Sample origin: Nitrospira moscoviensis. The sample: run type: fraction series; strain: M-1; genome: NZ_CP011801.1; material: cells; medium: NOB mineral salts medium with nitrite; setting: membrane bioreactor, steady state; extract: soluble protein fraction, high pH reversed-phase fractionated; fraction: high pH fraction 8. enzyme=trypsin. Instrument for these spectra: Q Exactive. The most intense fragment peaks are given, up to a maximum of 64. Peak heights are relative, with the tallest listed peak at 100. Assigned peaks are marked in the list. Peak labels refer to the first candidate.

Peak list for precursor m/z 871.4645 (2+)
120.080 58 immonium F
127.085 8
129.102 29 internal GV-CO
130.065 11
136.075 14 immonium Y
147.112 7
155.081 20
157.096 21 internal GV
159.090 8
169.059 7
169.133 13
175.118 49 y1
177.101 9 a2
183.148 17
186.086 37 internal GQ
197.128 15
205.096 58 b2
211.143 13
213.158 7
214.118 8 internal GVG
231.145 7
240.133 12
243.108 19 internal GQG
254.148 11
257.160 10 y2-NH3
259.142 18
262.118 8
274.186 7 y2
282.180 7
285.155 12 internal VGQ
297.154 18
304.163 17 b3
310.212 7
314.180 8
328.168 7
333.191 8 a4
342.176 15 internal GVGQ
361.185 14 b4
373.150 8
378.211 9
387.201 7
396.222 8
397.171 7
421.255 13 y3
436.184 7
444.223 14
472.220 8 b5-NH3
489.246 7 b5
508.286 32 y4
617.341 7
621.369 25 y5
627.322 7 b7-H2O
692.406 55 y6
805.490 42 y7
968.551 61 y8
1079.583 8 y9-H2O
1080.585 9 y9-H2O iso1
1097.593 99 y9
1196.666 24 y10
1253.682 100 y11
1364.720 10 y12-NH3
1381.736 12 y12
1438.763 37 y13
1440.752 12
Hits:
1. FGVGQGVEYLALSFVR - very strong, 99%
PTMs: none
Elemental formula: C82H124N20O22
Calculated mass: 1740.9199 Da
Precursor mass error: -3.1 ppm
Intensity explained: 75%
Cleavages seen: 14 of 15
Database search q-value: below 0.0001